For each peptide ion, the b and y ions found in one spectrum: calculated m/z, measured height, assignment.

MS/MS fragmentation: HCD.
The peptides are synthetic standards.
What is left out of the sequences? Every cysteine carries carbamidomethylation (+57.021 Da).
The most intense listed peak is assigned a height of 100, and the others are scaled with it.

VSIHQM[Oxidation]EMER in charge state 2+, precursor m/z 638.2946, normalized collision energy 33
175.119 19 <y(1)>, 187.108 12 <b(2)>
304.162 5 <y(2)>, 420.173 3 <y(6)(2+)>
435.202 11 <y(3)>, 437.251 20 <b(4)>
488.702 100 <y(7)(2+)>, 545.244 28 <y(8)(2+)>
564.245 7 <y(4)>, 565.309 10 <b(5)>
588.760 35 <y(9)(2+)>, 711.280 20 <y(5)>
839.339 46 <y(6)>, 841.387 4 <b(7)>
972.428 2 <b(8)>, 976.398 24 <y(7)>
1089.482 3 <y(8)>, 1176.514 1 <y(9)>

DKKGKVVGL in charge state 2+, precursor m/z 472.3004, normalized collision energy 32
132.102 19 <y(1)>, 189.123 45 <y(2)>
244.129 22 <b(2)>, 288.192 12 <y(3)>
328.708 9 <b(6)(2+)>, 350.739 10 <y(7)(2+)>
372.224 7 <b(3)>, 378.242 41 <b(7)(2+)>
387.260 4 <y(4)>, 406.753 16 <b(8)(2+)>
414.787 88 <y(8)(2+)>, 429.246 3 <b(4)>
515.355 4 <y(5)>, 557.341 9 <b(5)>
572.377 54 <y(6)>, 656.409 21 <b(6)>
700.472 100 <y(7)>, 755.477 20 <b(7)>
812.499 4 <b(8)>

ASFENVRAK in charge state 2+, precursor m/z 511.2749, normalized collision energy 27
147.113 6 <y(1)>, 159.076 15 <b(2)>
218.150 6 <y(2)>, 306.145 3 <b(3)>
358.706 5 <y(6)(2+)>, 374.251 13 <y(3)>
432.240 100 <y(7)(2+)>, 435.187 6 <b(4)>
473.319 11 <y(4)>, 475.756 70 <y(8)(2+)>
549.230 2 <b(5)>, 587.362 46 <y(5)>
648.299 2 <b(6)>, 716.405 49 <y(6)>
804.400 6 <b(7)>, 863.473 32 <y(7)>
875.437 6 <b(8)>, 950.505 5 <y(8)>

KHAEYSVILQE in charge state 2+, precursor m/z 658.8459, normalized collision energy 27
148.060 13 <y(1)>, 266.161 5 <b(2)>
276.119 49 <y(2)>, 337.198 4 <b(3)>
389.203 25 <y(3)>, 408.206 14 <b(7)(2+)>
464.748 36 <b(8)(2+)>, 466.241 5 <b(4)>
502.287 6 <y(4)>, 521.290 31 <b(9)(2+)>
585.319 23 <b(10)(2+)>, 629.304 8 <b(5)>
716.336 6 <b(6)>, 815.405 51 <b(7)>
928.489 100 <b(8)>, 1041.573 68 <b(9)>
1169.631 6 <b(10)>

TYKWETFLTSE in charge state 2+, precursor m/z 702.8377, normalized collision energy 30
148.060 41 <y(1)>, 235.092 100 <y(2)>
265.118 8 <b(2)>, 336.140 30 <y(3)>
393.213 5 <b(3)>, 405.195 2 <b(6)(2+)>
449.224 7 <y(4)>, 478.729 3 <b(7)(2+)>
535.271 3 <b(8)(2+)>, 579.293 8 <b(4)>
585.795 7 <b(9)(2+)>, 596.293 2 <y(5)>
697.340 3 <y(6)>, 708.335 12 <b(5)>
809.383 12 <b(6)>, 956.451 21 <b(7)>
1012.462 1 <y(8)>, 1069.535 16 <b(8)>
1140.557 8 <y(9)>, 1170.583 7 <b(9)>

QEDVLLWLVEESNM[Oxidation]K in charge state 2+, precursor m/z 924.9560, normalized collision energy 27
147.113 2 <y(1)>, 258.108 14 <b(2)>
294.148 4 <y(2)>, 373.135 22 <b(3)>
408.191 12 <y(3)>, 472.204 28 <b(4)>
495.223 21 <y(4)>, 576.274 1 <y(9)(2+)>
585.288 28 <b(5)>, 624.266 19 <y(5)>
698.372 22 <b(6)>, 753.308 42 <y(6)>
852.377 53 <y(7)>, 884.451 29 <b(7)>
965.461 70 <y(8)>, 997.535 10 <b(8)>
1096.604 5 <b(9)>, 1151.540 100 <y(9)>
1225.646 2 <b(10)>, 1264.624 56 <y(10)>
1377.708 31 <y(11)>, 1476.777 4 <y(12)>
1591.804 11 <y(13)>

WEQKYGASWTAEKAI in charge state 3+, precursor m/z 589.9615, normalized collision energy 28
203.139 29 <y(2)>, 316.129 45 <b(2)>
316.684 11 <y(6)(2+)>, 396.687 3 <b(6)(2+)>
409.724 13 <y(7)(2+)>, 432.206 5 <b(7)(2+)>
475.722 11 <b(8)(2+)>, 531.314 29 <y(5)>
568.762 5 <b(9)(2+)>, 572.283 11 <b(4)>
619.285 5 <b(10)(2+)>, 632.361 82 <y(6)>
662.848 16 <y(12)(2+)>, 726.878 55 <y(13)(2+)>
735.346 8 <b(5)>, 783.373 100 <b(13)(2+)>
791.399 66 <y(14)(2+)>, 818.441 26 <y(7)>
863.405 24 <b(7)>, 905.473 16 <y(8)>
950.437 29 <b(8)>, 976.510 5 <y(9)>
1033.531 8 <y(10)>, 1196.595 8 <y(11)>

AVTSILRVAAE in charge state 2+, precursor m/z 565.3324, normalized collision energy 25
148.060 42 <y(1)>, 171.113 63 <b(2)>
219.098 68 <y(2)>, 272.160 26 <b(3)>
290.135 9 <y(3)>, 359.193 8 <b(4)>
371.235 10 <b(7)(2+)>, 386.240 4 <y(7)(2+)>
389.203 9 <y(4)>, 420.769 9 <b(8)(2+)>
429.756 2 <y(8)(2+)>, 456.287 13 <b(9)(2+)>
472.277 9 <b(5)>, 480.280 44 <y(9)(2+)>
491.806 9 <b(10)(2+)>, 529.814 2 <y(10)(2+)>
545.304 31 <y(5)>, 585.361 4 <b(6)>
658.388 98 <y(6)>, 741.462 25 <b(7)>
771.472 29 <y(7)>, 840.530 17 <b(8)>
858.504 48 <y(8)>, 911.567 49 <b(9)>
959.552 100 <y(9)>, 982.604 21 <b(10)>

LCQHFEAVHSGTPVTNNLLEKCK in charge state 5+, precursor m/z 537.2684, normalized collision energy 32
147.113 24 <y(1)>, 274.122 13 <b(2)>
307.143 51 <y(2)>, 339.186 3 <y(5)(2+)>
395.728 5 <y(6)(2+)>, 435.238 30 <y(3)>
439.239 11 <y(11)(3+)>, 443.697 10 <b(7)(2+)>
452.750 5 <y(7)(2+)>, 456.544 18 <b(12)(3+)>
509.771 13 <y(8)(2+)>, 539.240 15 <b(4)>
555.600 5 <b(15)(3+)>, 560.295 43 <y(9)(2+)>
561.761 12 <b(9)(2+)>, 564.281 54 <y(4)>
566.626 9 <y(15)(3+)>, 605.277 11 <b(10)(2+)>
609.829 12 <y(10)(2+)>, 633.788 4 <b(11)(2+)>
658.356 56 <y(11)(2+)>, 677.365 100 <y(5)>
684.312 49 <b(12)(2+)>, 715.365 4 <y(19)(3+)>
737.390 4 <y(13)(2+)>, 780.906 12 <y(14)(2+)>
782.372 27 <b(14)(2+)>, 790.449 20 <y(6)>
815.350 6 <b(6)>, 832.896 5 <b(15)(2+)>
886.388 10 <b(7)>, 889.918 4 <b(16)(2+)>
904.492 18 <y(7)>, 985.456 12 <b(8)>
1018.535 10 <y(8)>, 1119.583 14 <y(9)>

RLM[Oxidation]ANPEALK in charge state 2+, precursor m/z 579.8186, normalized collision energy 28
147.113 68 <y(1)>, 260.197 46 <y(2)>
301.658 8 <b(5)(2+)>, 331.234 40 <y(3)>
350.184 13 <b(6)(2+)>, 414.705 50 <b(7)(2+)>
417.228 2 <b(3)>, 450.224 33 <b(8)(2+)>
460.277 2 <y(4)>, 488.265 3 <b(4)>
506.766 10 <b(9)(2+)>, 557.329 18 <y(5)>
602.308 54 <b(5)>, 828.403 54 <b(7)>
899.440 100 <b(8)>, 1002.529 2 <y(9)>
1012.524 71 <b(9)>